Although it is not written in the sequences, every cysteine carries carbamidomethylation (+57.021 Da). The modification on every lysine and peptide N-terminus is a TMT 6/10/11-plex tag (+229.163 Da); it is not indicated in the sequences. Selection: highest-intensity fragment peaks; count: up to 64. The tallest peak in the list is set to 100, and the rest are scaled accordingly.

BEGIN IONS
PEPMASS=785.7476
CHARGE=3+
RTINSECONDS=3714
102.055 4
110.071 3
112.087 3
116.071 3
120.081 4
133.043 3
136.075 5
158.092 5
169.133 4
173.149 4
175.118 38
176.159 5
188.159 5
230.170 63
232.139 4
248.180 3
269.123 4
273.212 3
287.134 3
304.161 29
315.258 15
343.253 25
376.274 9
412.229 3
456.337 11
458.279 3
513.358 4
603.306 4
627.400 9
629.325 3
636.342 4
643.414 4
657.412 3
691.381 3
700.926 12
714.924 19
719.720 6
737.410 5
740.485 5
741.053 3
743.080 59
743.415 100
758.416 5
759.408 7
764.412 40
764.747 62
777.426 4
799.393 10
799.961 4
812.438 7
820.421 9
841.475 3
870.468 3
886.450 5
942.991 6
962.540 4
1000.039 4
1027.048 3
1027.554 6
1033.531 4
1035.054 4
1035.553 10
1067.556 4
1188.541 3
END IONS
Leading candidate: LIGNLSEKDM[+15.9949]SM[+15.9949]LEER (confident, 99%)
Intensity explained: 48% | Bonds covered: 9 of 15 | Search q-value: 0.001 | Protein: Cytoskeleton-associated protein 5 (Ckap5, A2AGT5) | Location: 1404-1419 | Protein's organism: Mus musculus | Neutral mass: 2354.221 Da | Residues whose order the peaks leave open: S6-K8, M10-E14
Marked peaks:
imm. E 102.055
imm. R-NH3 112.087
y(1)-NH3 158.092
y(1) 175.118
tag ion 230.170
y(2)-NH3 287.134
y(2) 304.161
a(1) 315.258
b(1) 343.253
b(2) 456.337
b(3) 513.358
b(4) 627.400
y(5)-CH4SO 629.325
b(8) 2+ 657.412
b(9) 2+ 714.924
b(5) 740.485
parent-CH4SO 3+ 764.412
parent-CH4SO 3+ M+1 764.747

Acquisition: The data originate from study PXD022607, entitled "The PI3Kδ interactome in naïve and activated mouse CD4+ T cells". Source organism: Mus musculus. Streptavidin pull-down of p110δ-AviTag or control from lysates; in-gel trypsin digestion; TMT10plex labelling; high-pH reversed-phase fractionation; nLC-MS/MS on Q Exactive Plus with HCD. Experimental condition: material: CD4+ T cell blasts; extract: streptavidin affinity purification; mixed: p110δ-AviTag vs control pull-down, unstimulated vs TCR-stimulated. Protease for the digest: trypsin. MS2 spectra: HCD, acquired on Q Exactive Plus.